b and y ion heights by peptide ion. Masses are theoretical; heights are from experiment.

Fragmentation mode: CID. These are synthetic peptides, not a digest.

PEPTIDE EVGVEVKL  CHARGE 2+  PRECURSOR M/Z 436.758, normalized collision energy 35
mz 132.102 intens 6 = y1
mz 229.118 intens 6 = b2
mz 260.197 intens 38 = y2
mz 286.140 intens 2 = b3
mz 322.703 intens 6 = y6²⁺
mz 359.265 intens 23 = y3
mz 371.211 intens 6 = b7²⁺
mz 372.237 intens 2 = y7²⁺
mz 385.208 intens 3 = b4
mz 488.308 intens 100 = y4
mz 514.251 intens 2 = b5
mz 587.376 intens 1 = y5
mz 613.319 intens 3 = b6
mz 644.398 intens 23 = y6
mz 741.414 intens 14 = b7

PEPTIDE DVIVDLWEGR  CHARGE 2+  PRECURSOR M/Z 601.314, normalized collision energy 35
mz 215.103 intens 26 = b2
mz 232.140 intens 16 = y2
mz 328.187 intens 53 = b3
mz 361.183 intens 29 = y3
mz 427.255 intens 32 = b4
mz 494.267 intens 56 = y8²⁺
mz 542.282 intens 13 = b5
mz 543.801 intens 2 = y9²⁺
mz 547.262 intens 63 = y4
mz 655.366 intens 43 = b6
mz 660.346 intens 18 = y5
mz 775.373 intens 91 = y6
mz 841.445 intens 23 = b7
mz 874.442 intens 100 = y7
mz 970.488 intens 23 = b8
mz 987.526 intens 52 = y8
mz 1027.510 intens 4 = b9

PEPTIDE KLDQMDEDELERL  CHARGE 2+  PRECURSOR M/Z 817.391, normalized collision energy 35
mz 242.186 intens 3 = b2
mz 288.203 intens 13 = y2
mz 357.213 intens 36 = b3
mz 417.246 intens 13 = y3
mz 485.272 intens 4 = b4
mz 488.208 intens 6 = b8²⁺
mz 530.330 intens 36 = y4
mz 552.729 intens 3 = b9²⁺
mz 575.258 intens 2 = y9²⁺
mz 609.271 intens 1 = b10²⁺
mz 616.312 intens 10 = b5
mz 659.372 intens 92 = y5
mz 696.801 intens 3 = y11²⁺
mz 731.339 intens 70 = b6
mz 751.843 intens 60 = b12²⁺
mz 753.343 intens 19 = y12²⁺
mz 774.399 intens 40 = y6
mz 860.382 intens 12 = b7
mz 903.442 intens 100 = y7
mz 975.409 intens 72 = b8
mz 1018.469 intens 83 = y8
mz 1104.451 intens 21 = b9
mz 1149.509 intens 71 = y9
mz 1217.535 intens 12 = b10
mz 1277.568 intens 72 = y10
mz 1346.578 intens 17 = b11
mz 1392.595 intens 81 = y11
mz 1505.679 intens 40 = y12

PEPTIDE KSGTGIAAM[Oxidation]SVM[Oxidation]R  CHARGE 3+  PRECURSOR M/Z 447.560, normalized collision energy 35
mz 175.119 intens 9 = y1
mz 187.605 intens 1 = b4²⁺
mz 211.115 intens 2 = y3²⁺
mz 216.134 intens 1 = b2
mz 254.631 intens 8 = y4²⁺
mz 272.658 intens 3 = b6²⁺
mz 273.156 intens 2 = b3
mz 308.177 intens 20 = b7²⁺
mz 322.154 intens 30 = y2
mz 328.149 intens 46 = y5²⁺
mz 343.695 intens 33 = b8²⁺
mz 363.667 intens 70 = y6²⁺
mz 374.203 intens 9 = b4
mz 399.186 intens 61 = y7²⁺
mz 417.213 intens 81 = b9²⁺
mz 421.223 intens 84 = y3
mz 431.225 intens 26 = b5
mz 455.728 intens 3 = y8²⁺
mz 460.729 intens 8 = b10²⁺
mz 484.239 intens 2 = y9²⁺
mz 508.255 intens 100 = y4
mz 510.263 intens 11 = b11²⁺
mz 534.762 intens 2 = y10²⁺
mz 544.309 intens 58 = b6
mz 563.273 intens 4 = y11²⁺
mz 583.781 intens 23 = b12²⁺
mz 606.789 intens 9 = y12²⁺
mz 615.346 intens 69 = b7
mz 655.290 intens 46 = y5
mz 686.383 intens 33 = b8
mz 726.327 intens 18 = y6
mz 797.364 intens 5 = y7
mz 833.419 intens 5 = b9
mz 920.451 intens 2 = b10

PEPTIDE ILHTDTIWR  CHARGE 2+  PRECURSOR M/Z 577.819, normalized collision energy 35
mz 227.175 intens 1 = b2
mz 361.198 intens 3 = y2
mz 364.234 intens 11 = b3
mz 465.282 intens 100 = b4
mz 521.277 intens 12 = y8²⁺
mz 690.357 intens 10 = y5
mz 791.405 intens 28 = y6
mz 794.441 intens 1 = b7
mz 928.464 intens 11 = y7
mz 980.520 intens 1 = b8

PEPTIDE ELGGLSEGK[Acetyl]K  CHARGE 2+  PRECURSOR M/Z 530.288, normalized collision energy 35
mz 243.134 intens 5 = b2
mz 317.218 intens 2 = y2
mz 352.203 intens 2 = y6²⁺
mz 357.177 intens 2 = b4
mz 374.240 intens 26 = y3
mz 380.714 intens 3 = y7²⁺
mz 409.224 intens 25 = y8²⁺
mz 465.766 intens 2 = y9²⁺
mz 470.261 intens 7 = b5
mz 503.282 intens 31 = y4
mz 557.293 intens 1 = b6
mz 590.314 intens 100 = y5
mz 686.336 intens 1 = b7
mz 703.398 intens 11 = y6
mz 760.420 intens 6 = y7
mz 817.441 intens 30 = y8
mz 913.463 intens 4 = b9

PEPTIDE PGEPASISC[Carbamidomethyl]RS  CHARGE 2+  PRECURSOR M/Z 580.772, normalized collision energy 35
mz 284.124 intens 33 = b3
mz 381.177 intens 3 = b4
mz 422.182 intens 4 = y3
mz 439.213 intens 17 = y8²⁺
mz 452.214 intens 6 = b5
mz 503.735 intens 2 = y9²⁺
mz 509.214 intens 29 = y4
mz 528.251 intens 16 = b10²⁺
mz 532.245 intens 3 = y10²⁺
mz 539.246 intens 4 = b6
mz 622.298 intens 12 = y5
mz 652.330 intens 5 = b7
mz 709.330 intens 19 = y6
mz 739.362 intens 1 = b8
mz 780.367 intens 8 = y7
mz 877.420 intens 100 = y8
mz 899.393 intens 1 = b9
mz 1006.462 intens 4 = y9
mz 1063.484 intens 7 = y10

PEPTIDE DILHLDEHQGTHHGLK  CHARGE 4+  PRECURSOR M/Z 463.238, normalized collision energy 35
mz 147.113 intens 3 = y1
mz 227.642 intens 12 = y4²⁺
mz 229.118 intens 11 = b2
mz 296.172 intens 2 = y5²⁺
mz 317.218 intens 8 = y3
mz 325.163 intens 1 = b8³⁺
mz 338.846 intens 9 = y9³⁺
mz 342.202 intens 4 = b3
mz 346.696 intens 2 = y6²⁺
mz 354.190 intens 2 = b6²⁺
mz 367.849 intens 1 = b9³⁺
mz 375.206 intens 7 = y7²⁺
mz 381.860 intens 48 = y10³⁺
mz 386.856 intens 2 = b10³⁺
mz 420.202 intens 11 = y11³⁺
mz 439.236 intens 10 = y8²⁺
mz 454.277 intens 46 = y4
mz 457.897 intens 4 = y12³⁺
mz 479.261 intens 9 = b4
mz 487.241 intens 6 = b8²⁺
mz 503.583 intens 84 = y13³⁺
mz 507.765 intens 9 = y9²⁺
mz 511.911 intens 6 = b13³⁺
mz 530.918 intens 13 = b14³⁺
mz 541.278 intens 100 = y14³⁺
mz 551.270 intens 6 = b9²⁺
mz 568.613 intens 18 = b15³⁺
mz 572.286 intens 12 = y10²⁺
mz 579.781 intens 7 = b10²⁺
mz 591.336 intens 3 = y5
mz 592.345 intens 7 = b5
mz 629.800 intens 11 = y11²⁺
mz 686.342 intens 21 = y12²⁺
mz 692.384 intens 1 = y6
mz 698.834 intens 17 = b12²⁺
mz 707.372 intens 42 = b6
mz 749.405 intens 2 = y7
mz 754.871 intens 2 = y13²⁺
mz 836.415 intens 4 = b7

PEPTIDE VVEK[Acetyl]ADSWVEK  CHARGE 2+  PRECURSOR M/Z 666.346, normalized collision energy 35
mz 199.144 intens 5 = b2
mz 276.155 intens 12 = y2
mz 328.187 intens 6 = b3
mz 375.224 intens 14 = y3
mz 498.292 intens 30 = b4
mz 502.756 intens 5 = y8²⁺
mz 561.303 intens 13 = y4
mz 567.277 intens 100 = y9²⁺
mz 569.329 intens 23 = b5
mz 616.812 intens 17 = y10²⁺
mz 648.335 intens 29 = y5
mz 684.356 intens 10 = b6
mz 763.362 intens 63 = y6
mz 771.388 intens 6 = b7
mz 834.399 intens 87 = y7
mz 957.468 intens 11 = b8
mz 1004.505 intens 37 = y8
mz 1056.536 intens 17 = b9
mz 1133.547 intens 53 = y9
mz 1185.579 intens 16 = b10
mz 1232.616 intens 1 = y10

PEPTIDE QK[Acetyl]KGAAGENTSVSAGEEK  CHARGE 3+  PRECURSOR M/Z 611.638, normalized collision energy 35
mz 267.132 intens 1 = y5²⁺
mz 276.155 intens 15 = y2
mz 299.171 intens 3 = b2
mz 310.648 intens 3 = y6²⁺
mz 313.685 intens 1 = b6²⁺
mz 342.195 intens 1 = b7²⁺
mz 360.182 intens 2 = y7²⁺
mz 403.698 intens 1 = y8²⁺
mz 405.198 intens 4 = y3
mz 406.717 intens 6 = b8²⁺
mz 427.266 intens 5 = b3
mz 454.222 intens 11 = y9²⁺
mz 462.219 intens 29 = y4
mz 463.738 intens 15 = b9²⁺
mz 484.288 intens 2 = b4
mz 511.243 intens 5 = y10²⁺
mz 514.262 intens 23 = b10²⁺
mz 533.257 intens 25 = y5
mz 555.325 intens 4 = b5
mz 557.778 intens 25 = b11²⁺
mz 575.765 intens 7 = y11²⁺
mz 604.276 intens 2 = y12²⁺
mz 620.289 intens 100 = y6
mz 626.362 intens 4 = b6
mz 639.794 intens 2 = y13²⁺
mz 650.828 intens 6 = b13²⁺
mz 675.313 intens 2 = y14²⁺
mz 683.383 intens 2 = b7
mz 686.347 intens 7 = b14²⁺
mz 703.823 intens 2 = y15²⁺
mz 714.857 intens 1 = b15²⁺
mz 719.357 intens 72 = y7
mz 779.379 intens 18 = b16²⁺
mz 806.389 intens 83 = y8
mz 812.426 intens 9 = b8
mz 843.900 intens 5 = b17²⁺
mz 852.924 intens 3 = y17²⁺
mz 907.437 intens 25 = y9
mz 926.469 intens 3 = b9
mz 1021.480 intens 13 = y10
mz 1114.549 intens 1 = b11
mz 1207.544 intens 2 = y12